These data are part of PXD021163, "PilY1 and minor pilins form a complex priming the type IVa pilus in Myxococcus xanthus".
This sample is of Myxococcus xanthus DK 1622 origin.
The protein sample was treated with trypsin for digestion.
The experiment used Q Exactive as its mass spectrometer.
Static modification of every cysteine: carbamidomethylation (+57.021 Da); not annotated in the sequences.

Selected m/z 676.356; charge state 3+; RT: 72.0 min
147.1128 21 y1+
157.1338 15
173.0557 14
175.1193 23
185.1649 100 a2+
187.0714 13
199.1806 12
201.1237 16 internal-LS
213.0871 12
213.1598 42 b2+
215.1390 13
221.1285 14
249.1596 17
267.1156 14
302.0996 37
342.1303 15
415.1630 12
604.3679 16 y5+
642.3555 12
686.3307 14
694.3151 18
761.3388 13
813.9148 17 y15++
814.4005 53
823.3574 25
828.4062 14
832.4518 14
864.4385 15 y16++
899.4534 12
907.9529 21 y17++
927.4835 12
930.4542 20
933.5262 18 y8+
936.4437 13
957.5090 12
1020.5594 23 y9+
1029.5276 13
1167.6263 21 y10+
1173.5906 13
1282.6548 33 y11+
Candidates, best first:
#1 VLSTSGTVDFSSEISKLEK: 99%
PTMs: none | Chemical formula: C88H147N21O33 | Calculated mass: 2026.0470 Da | Explained intensity: 42% | Protein: Acetyl-coenzyme A carboxylase carboxyl transferase subunit alpha (accA, Q1D555) | Protein positions: 27-45 | Neutral mass: 2026.046 Da